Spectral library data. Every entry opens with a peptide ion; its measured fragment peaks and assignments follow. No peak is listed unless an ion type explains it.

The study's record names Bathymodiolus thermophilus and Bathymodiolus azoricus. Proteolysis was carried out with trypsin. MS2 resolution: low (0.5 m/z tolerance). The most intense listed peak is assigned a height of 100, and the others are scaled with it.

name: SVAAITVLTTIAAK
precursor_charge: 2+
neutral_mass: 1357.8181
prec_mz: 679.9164
mz: [917.54,717.47,604.44,816.53,624.45,1030.66,918.56,503.43,737.51,1052.72,402.46,838.61,642.41,424.30,718.53,670.90,1141.63,329.29,1212.86,939.54,442.44,525.28,817.51,755.40,543.33,605.49,1053.62,738.57,1031.58,311.33,1101.64,1194.75,218.30,258.26,289.33,403.27,625.50,1195.86]
rel: [100,67,61,52,29,28,28,27,26,24,23,23,22,21,20,19,19,19,18,18,17,14,14,11,10,10,10,9,8,8,7,7,7,7,6,6,6,5]
ion: ["y9","y7","y6","y8","b7-H2O","y10","y9 M+1","y5","b8-H2O","b11-H2O","y4","b9-H2O","b7","b5-H2O","y7 M+1","parent-H2O++","b12","b4","b13","b10-H2O","b5","b6-H2O","y8 M+1","b8","b6","y6 M+1","b11-H2O M+1","b8-H2O M+1","y10 M+1","b4-H2O","y11","b13-H2O","y2","b3","y3","y4 M+1","b7-H2O M+1","b13-H2O M+1"]
Chance of being right: 99%